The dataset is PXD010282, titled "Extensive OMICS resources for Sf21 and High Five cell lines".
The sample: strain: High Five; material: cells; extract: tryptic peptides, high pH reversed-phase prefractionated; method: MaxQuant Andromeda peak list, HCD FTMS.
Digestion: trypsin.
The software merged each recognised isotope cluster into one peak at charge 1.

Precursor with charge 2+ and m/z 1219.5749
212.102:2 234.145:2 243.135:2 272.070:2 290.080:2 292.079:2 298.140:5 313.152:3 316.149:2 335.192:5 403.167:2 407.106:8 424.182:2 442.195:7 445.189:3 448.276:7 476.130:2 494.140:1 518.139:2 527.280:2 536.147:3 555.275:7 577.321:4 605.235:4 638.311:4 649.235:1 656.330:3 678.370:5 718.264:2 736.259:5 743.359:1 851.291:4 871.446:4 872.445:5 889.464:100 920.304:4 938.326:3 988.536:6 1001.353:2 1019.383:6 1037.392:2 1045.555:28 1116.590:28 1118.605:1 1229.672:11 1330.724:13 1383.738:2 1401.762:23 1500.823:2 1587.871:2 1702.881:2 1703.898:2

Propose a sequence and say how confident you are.
DSLEC(cam)MDSVATLAGVPNTELTSK (near certain, 99%)

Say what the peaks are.
ion	m/z
internal-PN	212.102
y2	234.145
internal-LE	243.135
internal-EC(cam)-H2O	272.070
internal-EC(cam)	290.080
internal-C(cam)M	292.079
b3-H2O	298.140
internal-PNT	313.152
b3	316.149
y3	335.192
internal-LEC(cam)	403.167
internal-C(cam)MD	407.106
internal-PNTE	442.195
b4	445.189
y4	448.276
internal-C(cam)MDS	494.140
internal-EC(cam)MD	536.147
internal-PNTEL	555.275
y5	577.321
internal-PNTELT	656.330
y6	678.370
b6-H2O	718.264
b6	736.259
b7	851.291
y8-H2O	871.446
y8-NH3	872.445
y8	889.464
b8-H2O	920.304
b8	938.326
y9	988.536
b9-H2O	1019.383
b9	1037.392
y10	1045.555
y11	1116.590
y12	1229.672
y13	1330.724
y14-H2O	1383.738
y14	1401.762
y15	1500.823
y16	1587.871
y17	1702.881
y17 iso1	1703.898

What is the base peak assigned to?
m/z 889.464 is identified as y8, representing the last 8 residues (PNTELTSK), charge 1+.

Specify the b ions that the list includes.
b3, b4, b6, b7, b8 and b9.

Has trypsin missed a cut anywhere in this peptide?
None.